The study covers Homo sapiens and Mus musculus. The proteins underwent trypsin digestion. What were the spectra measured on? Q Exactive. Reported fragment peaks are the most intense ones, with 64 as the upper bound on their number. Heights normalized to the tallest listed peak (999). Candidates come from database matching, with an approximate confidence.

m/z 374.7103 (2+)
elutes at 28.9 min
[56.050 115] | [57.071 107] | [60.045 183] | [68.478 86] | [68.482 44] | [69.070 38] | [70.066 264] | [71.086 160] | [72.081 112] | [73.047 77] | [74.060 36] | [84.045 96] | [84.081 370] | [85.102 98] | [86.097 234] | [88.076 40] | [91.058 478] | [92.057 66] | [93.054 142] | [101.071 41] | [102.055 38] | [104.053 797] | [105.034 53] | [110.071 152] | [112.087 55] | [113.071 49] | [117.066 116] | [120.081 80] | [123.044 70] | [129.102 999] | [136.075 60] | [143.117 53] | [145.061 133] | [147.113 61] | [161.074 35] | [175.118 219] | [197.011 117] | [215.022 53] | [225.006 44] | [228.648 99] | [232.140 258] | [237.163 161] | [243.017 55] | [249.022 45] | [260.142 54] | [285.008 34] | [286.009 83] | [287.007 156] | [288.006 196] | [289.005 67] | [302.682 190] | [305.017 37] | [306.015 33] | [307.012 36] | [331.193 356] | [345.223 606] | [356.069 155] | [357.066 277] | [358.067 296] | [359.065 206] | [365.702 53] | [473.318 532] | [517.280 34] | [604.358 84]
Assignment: SGMKIGR
Confidence: 99%
Runners-up: nothing close
Formula: C30H57N11O9S; Precursor mass error: -0.1 ppm; Explained intensity: 45%; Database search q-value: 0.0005; Observed mass: 747.406 Da; Order not fixed by the main ion series: none
Labelled peaks:
[56.050 115] "unknown" | [57.071 107] "unknown" | [60.045 183] "a1" | [68.478 86] "unknown" | [68.482 44] "unknown" | [69.070 38] "unknown" | [70.066 264] "unknown" | [71.086 160] "unknown" | [72.081 112] "unknown" | [73.047 77] "unknown" | [74.060 36] "unknown" | [84.045 96] "unknown" | [84.081 370] "imm. K-NH3" | [85.102 98] "unknown" | [86.097 234] "imm. L/I" | [88.076 40] "unknown" | [91.058 478] "unknown" | [92.057 66] "unknown" | [93.054 142] "unknown" | [101.071 41] "unknown" | [102.055 38] "unknown" | [104.053 797] "imm. M" | [105.034 53] "unknown" | [110.071 152] "unknown" | [112.087 55] "imm. R-NH3" | [113.071 49] "unknown" | [117.066 116] "a2" | [120.081 80] "unknown" | [123.044 70] "unknown" | [129.102 999] "unknown" | [136.075 60] "unknown" | [143.117 53] "unknown" | [145.061 133] "b2" | [147.113 61] "unknown" | [161.074 35] "unknown" | [175.118 219] "y1" | [197.011 117] "unknown" | [215.022 53] "unknown" | [225.006 44] "unknown" | [228.648 99] "y4-NH3 2+" | [232.140 258] "y2" | [237.163 161] "y4 2+" | [243.017 55] "unknown" | [249.022 45] "unknown" | [260.142 54] "internal MK" | [285.008 34] "unknown" | [286.009 83] "unknown" | [287.007 156] "unknown" | [288.006 196] "unknown" | [289.005 67] "unknown" | [302.682 190] "y5 2+" | [305.017 37] "unknown" | [306.015 33] "unknown" | [307.012 36] "unknown" | [331.193 356] "y6 2+" | [345.223 606] "y3" | [356.069 155] "unknown" | [357.066 277] "unknown" | [358.067 296] "unknown" | [359.065 206] "unknown" | [365.702 53] "precursor-H2O 2+" | [473.318 532] "y4" | [517.280 34] "b5" | [604.358 84] "y5"